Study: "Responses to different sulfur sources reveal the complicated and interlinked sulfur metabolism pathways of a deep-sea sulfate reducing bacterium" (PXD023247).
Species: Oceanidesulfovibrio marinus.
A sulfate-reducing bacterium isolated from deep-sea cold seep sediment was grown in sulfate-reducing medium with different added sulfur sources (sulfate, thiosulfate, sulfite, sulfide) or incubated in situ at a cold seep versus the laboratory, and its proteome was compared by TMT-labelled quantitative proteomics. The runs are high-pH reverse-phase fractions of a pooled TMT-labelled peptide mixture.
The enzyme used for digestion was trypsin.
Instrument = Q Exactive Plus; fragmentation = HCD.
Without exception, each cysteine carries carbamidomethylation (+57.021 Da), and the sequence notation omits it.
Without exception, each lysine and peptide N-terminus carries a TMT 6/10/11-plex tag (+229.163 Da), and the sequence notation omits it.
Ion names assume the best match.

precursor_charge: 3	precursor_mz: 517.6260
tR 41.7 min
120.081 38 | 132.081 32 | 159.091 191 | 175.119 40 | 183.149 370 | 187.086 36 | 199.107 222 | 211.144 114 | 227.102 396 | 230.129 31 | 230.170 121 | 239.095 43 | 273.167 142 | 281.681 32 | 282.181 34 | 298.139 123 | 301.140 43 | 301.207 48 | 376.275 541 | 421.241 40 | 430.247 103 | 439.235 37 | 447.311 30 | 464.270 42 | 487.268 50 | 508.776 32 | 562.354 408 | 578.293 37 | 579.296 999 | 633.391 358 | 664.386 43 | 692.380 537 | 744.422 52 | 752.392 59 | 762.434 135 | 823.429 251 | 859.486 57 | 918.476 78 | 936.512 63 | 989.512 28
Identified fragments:
m/z 376.275: y1
m/z 562.354: y2
m/z 281.681: y2++
m/z 633.391: y3
m/z 762.434: y4
m/z 859.486: y5
m/z 430.247: y5++
m/z 301.207: b1
m/z 464.270: b2
m/z 579.296: b3
m/z 692.380: b4
m/z 918.476: b6
m/z 989.512: b7
m/z 273.167: y2-NH3++
m/z 744.422: y4-H2O
m/z 421.241: y5-H2O++
m/z 664.386: a4
m/z 183.149: int IP-CO
m/z 199.107: int PE-CO
m/z 211.144: int IP
m/z 227.102: int PE
m/z 298.139: int PEA
m/z 159.091: immonium W
m/z 230.170: tag ion
Plausible peptides:
* AYDIPEAWK (secure)
Modifications: only the fixed ones | Calculated mass: 1549.8546 Da | Precursor error: +1.0 ppm | Explained intensity: 86% | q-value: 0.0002 | From protein: Glutamate synthase (DQK91_01375, A0A6P1ZLE9) | Location: 103-111